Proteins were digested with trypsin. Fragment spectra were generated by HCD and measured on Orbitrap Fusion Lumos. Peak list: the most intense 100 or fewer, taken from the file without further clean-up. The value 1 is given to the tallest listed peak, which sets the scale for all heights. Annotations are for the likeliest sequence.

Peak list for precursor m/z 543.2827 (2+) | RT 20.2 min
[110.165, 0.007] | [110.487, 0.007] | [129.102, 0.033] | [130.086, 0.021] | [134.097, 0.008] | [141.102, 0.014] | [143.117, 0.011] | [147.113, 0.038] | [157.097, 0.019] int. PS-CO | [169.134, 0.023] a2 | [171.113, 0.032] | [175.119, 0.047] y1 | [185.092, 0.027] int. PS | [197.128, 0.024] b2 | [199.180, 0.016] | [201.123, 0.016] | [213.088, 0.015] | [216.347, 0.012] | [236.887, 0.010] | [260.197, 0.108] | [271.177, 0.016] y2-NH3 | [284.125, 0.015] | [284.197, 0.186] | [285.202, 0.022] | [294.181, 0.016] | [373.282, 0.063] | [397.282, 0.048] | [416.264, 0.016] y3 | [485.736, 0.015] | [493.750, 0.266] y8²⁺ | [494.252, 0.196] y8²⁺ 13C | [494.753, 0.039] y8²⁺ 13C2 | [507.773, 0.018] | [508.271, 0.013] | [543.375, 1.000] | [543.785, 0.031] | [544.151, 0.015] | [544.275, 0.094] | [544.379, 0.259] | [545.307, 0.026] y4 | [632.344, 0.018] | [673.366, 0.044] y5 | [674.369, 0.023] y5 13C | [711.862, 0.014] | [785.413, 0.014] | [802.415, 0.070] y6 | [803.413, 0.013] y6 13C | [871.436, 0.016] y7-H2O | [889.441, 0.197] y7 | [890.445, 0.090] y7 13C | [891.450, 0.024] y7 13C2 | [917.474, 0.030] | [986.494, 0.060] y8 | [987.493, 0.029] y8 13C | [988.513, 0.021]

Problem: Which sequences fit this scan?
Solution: VPSEQEQLR [0.99]

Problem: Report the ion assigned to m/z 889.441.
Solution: m/z 889.441 represents y7, namely the last 7 residues (SEQEQLR), charge 1+.

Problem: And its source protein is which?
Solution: Regulator of nonsense transcripts 1 homolog (UPF1, Q9FJR0), residues 264 to 272.

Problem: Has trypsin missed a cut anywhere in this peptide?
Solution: The peptide contains none.

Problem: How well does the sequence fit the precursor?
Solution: That is an error of -0.4 ppm, since the calculated m/z is 543.2829.